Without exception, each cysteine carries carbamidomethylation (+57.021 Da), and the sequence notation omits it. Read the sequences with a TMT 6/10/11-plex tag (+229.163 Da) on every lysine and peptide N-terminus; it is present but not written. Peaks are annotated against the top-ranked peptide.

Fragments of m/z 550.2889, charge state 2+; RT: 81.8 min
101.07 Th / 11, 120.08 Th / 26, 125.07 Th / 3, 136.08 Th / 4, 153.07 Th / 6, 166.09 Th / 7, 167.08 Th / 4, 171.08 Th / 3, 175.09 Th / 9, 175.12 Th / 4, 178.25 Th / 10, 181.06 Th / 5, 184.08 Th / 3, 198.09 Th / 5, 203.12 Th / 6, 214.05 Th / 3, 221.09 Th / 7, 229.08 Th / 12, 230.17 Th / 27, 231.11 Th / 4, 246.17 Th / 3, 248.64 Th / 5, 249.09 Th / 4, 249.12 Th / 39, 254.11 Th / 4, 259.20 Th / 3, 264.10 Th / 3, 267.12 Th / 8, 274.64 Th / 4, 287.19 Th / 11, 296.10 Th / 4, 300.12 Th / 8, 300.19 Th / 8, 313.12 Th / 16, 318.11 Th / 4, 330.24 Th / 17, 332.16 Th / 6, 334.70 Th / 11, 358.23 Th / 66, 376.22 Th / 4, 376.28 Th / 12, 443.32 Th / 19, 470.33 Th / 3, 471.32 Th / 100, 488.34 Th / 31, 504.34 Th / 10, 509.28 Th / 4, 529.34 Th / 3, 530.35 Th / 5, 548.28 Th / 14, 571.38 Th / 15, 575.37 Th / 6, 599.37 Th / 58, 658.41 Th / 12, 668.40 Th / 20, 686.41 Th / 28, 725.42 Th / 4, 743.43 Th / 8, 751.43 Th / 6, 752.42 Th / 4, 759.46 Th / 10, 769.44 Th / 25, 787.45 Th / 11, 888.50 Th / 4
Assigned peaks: immonium Q (101.07), immonium F (120.08), y1 (166.09), tag ion (230.17), internal TM(ox) (249.09), y2-CH4SO (249.12), a1 (259.20), b1 (287.19), y2 (313.12), a2 (330.24), b2 (358.23), a3 (443.32), b3 (471.32), a4 (571.38), b4 (599.37), a5 (658.41), b5-H2O (668.40), b5 (686.41), a6 (759.46), b6-H2O (769.44), b6 (787.45)
Top candidate: GALQSTM(ox)F
Match confidence: 0.99
Modifications: oxidation on M7 | Cleavages seen: 7 of 7 | Organism: Desulfitobacterium hafniense | Cleavage: one end was not made by the enzyme | Order not shown by the fragments: none

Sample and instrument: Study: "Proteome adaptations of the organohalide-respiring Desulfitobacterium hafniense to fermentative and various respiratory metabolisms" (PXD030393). Biological source: Desulfitobacterium hafniense DCB-2. Sample conditions: strain: DCB-2; material: cells; extract: OFF-Gel peptide fraction; fraction: 06. Digestion enzyme: trypsin. Fragment spectra were generated by HCD and measured on Orbitrap Fusion Lumos.